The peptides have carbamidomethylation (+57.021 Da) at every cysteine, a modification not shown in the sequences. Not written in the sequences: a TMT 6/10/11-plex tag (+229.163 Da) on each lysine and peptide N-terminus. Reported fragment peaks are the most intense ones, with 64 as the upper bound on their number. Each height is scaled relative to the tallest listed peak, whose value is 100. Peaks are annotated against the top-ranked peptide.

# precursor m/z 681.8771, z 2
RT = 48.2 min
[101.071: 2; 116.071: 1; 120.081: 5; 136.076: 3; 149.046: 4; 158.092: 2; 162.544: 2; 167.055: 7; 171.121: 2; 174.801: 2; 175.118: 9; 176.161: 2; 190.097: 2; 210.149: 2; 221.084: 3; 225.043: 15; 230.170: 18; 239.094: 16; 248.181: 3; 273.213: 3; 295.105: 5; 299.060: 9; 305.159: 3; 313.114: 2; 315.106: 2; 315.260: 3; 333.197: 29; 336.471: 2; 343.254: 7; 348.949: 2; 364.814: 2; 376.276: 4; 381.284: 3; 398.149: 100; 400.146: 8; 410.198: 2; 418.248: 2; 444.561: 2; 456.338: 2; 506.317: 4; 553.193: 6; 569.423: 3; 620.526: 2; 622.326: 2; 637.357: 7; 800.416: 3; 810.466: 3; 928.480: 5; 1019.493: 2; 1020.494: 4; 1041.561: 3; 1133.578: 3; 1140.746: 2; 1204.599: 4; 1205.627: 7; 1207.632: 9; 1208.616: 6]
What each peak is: 101.071 imm. Q | 120.081 imm. F | 136.076 imm. Y | 158.092 y1-17 | 175.118 y1 | 230.170 tag ion | 305.159 y2-17 | 315.260 a1 | 343.254 b1 | 418.248 y3-17 | 506.317 b2 | 637.357 b3 | 800.416 b4 | 928.480 b5 | 1020.494 y7 | 1041.561 b6
Leading candidate: LYMYQLFR (99%)
Mods: only the fixed ones | Theoretical neutral mass: 1361.7369 Da | Share of listed intensity explained: 22% | From protein: Glycogen synthase kinase-3 beta (Gsk3b, Q9WV60) | Taxon: Mus musculus | Measured neutral mass: 1361.740 Da | Residues the ladder does not order: none

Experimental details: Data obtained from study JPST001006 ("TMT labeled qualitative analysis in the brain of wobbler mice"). This sample is of Mus musculus origin. Sample details: material: brain; tmt mix: wobbler and wild type; fraction: 12. Digested with trypsin. Mass spectrometer used: Q Exactive.